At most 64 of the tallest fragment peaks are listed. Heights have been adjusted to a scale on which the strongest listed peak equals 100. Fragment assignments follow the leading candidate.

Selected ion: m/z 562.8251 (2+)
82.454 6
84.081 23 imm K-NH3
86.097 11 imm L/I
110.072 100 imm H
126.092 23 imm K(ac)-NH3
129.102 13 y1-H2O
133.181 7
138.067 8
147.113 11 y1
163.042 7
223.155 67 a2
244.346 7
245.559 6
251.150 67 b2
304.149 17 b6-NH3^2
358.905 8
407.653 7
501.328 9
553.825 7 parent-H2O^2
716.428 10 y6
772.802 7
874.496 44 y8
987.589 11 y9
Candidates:
1. HLSASQK(+42.01)ALK (prob. 90%)
PTMs: acetylation on K7; Calculated mass: 1123.6350 Da; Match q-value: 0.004; Source protein: Cytochrome c oxidase subunit 4 isoform 1, mitochondrial (COX4I1, P13073); Location: 54-63; Precursor neutral mass: 1123.636 Da; Residues the ladder does not order: S3-A4, S5-L9

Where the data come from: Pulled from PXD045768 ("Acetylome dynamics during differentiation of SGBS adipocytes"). Biological source: Homo sapiens. The sample: strain: SGBS; material: differentiating adipocytes (cells); treatment: adipogenic differentiation; extract: acetyl-lysine immunoaffinity enriched peptides. The proteins had been digested by trypsin. Acquisition instrument: Q Exactive HF.